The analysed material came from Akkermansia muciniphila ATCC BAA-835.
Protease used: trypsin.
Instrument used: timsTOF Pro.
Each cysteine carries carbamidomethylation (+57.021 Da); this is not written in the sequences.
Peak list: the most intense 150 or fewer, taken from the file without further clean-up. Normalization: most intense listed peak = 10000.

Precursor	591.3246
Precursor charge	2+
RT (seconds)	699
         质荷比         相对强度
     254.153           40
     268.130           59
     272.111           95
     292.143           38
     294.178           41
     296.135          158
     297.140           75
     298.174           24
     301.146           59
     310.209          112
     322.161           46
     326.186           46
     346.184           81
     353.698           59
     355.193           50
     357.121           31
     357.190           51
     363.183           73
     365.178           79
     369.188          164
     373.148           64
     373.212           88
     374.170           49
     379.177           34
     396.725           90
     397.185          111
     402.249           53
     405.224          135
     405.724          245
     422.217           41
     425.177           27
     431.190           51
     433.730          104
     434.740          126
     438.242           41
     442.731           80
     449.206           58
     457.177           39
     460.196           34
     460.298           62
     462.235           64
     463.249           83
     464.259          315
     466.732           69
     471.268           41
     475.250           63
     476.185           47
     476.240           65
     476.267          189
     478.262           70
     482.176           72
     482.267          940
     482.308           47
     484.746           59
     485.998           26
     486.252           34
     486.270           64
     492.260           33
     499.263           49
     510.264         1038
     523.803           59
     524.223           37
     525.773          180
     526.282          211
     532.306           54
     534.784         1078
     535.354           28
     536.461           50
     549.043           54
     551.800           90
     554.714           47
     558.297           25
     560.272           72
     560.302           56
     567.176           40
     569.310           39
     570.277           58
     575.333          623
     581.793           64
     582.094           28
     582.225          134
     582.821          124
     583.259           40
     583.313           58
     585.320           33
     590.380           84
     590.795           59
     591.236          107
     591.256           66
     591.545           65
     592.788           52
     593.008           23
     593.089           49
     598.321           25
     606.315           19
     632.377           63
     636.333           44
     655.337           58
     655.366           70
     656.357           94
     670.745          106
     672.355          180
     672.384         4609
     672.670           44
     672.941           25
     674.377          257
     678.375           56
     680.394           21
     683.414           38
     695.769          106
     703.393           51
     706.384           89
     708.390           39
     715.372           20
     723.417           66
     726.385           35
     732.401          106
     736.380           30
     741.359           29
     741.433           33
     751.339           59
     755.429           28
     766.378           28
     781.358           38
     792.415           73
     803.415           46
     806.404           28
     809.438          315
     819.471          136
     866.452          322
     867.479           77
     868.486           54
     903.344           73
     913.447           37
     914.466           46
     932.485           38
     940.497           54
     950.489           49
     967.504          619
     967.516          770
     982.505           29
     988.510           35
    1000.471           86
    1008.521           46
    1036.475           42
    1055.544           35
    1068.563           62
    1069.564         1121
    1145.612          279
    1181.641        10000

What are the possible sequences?
ITTGHPVLMGR - 0.99

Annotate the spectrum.
| m/z | ion |
|---|---|
| 296.135 | internal-TGH |
| 297.140 | internal-TGH iso1 |
| 298.174 | b3-H2O |
| 310.209 | internal-PVL |
| 353.698 | b7++ |
| 355.193 | b4-H2O |
| 363.183 | y3 |
| 373.212 | b4 |
| 405.224 | y7++ |
| 433.730 | y8++ |
| 475.250 | y9-H2O++ |
| 476.267 | y4 |
| 482.267 | a5 |
| 492.260 | b5-H2O |
| 510.264 | b5 |
| 525.773 | y10-H2O++ |
| 534.784 | y10++ |
| 558.297 | y5-NH3 |
| 575.333 | y5 |
| 582.821 | p-NH3++ |
| 655.366 | y6-NH3 |
| 672.384 | y6 |
| 706.384 | b7 |
| 792.415 | y7-NH3 |
| 809.438 | y7 |
| 819.471 | b8 |
| 866.452 | y8 |
| 932.485 | b9-H2O |
| 950.489 | y9-NH3 |
| 967.516 | y9 |
| 1068.563 | y10 |
| 1181.641 | p |

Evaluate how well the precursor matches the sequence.
The expected m/z is 591.3266, making the error -3.4 ppm.

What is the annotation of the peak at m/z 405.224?
That peak, m/z 405.224, is y7++: the last 7 residues (HPVLMGR), charge 2+.

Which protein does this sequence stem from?
Dihydrofolate reductase (Amuc_2031, B2UP70), residues 39 to 49.